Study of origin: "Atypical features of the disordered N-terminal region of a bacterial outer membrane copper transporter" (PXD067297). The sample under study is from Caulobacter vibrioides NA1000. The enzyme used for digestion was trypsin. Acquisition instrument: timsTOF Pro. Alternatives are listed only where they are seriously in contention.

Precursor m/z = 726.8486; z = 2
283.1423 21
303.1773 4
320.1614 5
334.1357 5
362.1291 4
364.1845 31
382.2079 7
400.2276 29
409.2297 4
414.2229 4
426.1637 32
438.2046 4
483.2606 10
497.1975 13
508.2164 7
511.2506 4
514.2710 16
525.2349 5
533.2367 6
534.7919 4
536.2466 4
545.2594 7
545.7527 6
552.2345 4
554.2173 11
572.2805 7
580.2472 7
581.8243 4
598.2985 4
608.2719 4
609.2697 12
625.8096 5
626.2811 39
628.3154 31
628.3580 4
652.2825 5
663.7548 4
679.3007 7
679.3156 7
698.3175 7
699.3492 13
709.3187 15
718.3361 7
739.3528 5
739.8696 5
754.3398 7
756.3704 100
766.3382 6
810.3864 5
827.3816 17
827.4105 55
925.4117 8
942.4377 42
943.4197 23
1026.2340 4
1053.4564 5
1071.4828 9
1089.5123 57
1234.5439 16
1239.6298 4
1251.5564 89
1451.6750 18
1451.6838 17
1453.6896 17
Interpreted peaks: {"303.1773": "y2", "364.1845": "b3", "400.2276": "y3", "426.1637": "internal-YFD", "483.2606": "a4", "511.2506": "b4", "514.2710": "y4", "525.2349": "internal-VYFD", "536.2466": "y10-H2O 2+", "545.2594": "y10 2+", "608.2719": "b5-H2O", "626.2811": "b5", "628.3154": "y5", "679.3156": "b6-H2O", "699.3492": "y6", "718.3361": "p-NH3 2+", "739.3528": "y7-NH3", "754.3398": "b7", "756.3704": "y7", "810.3864": "y8-NH3", "827.4105": "y8", "925.4117": "y9-NH3", "942.4377": "y9", "1053.4564": "b10", "1071.4828": "y10-H2O", "1089.5123": "y10", "1234.5439": "y11-H2O"}
Rank 1: TVYFDAGANNPQR (confidence 0.99)
Elemental formula: C63H93N19O21
Theoretical neutral mass: 1451.6793 Da
Precursor error: +2.3 ppm
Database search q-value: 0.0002
Species: Caulobacter vibrioides
Precursor neutral mass: 1451.683 Da
Stretches of unproven order: T1-Y3, Q12-R13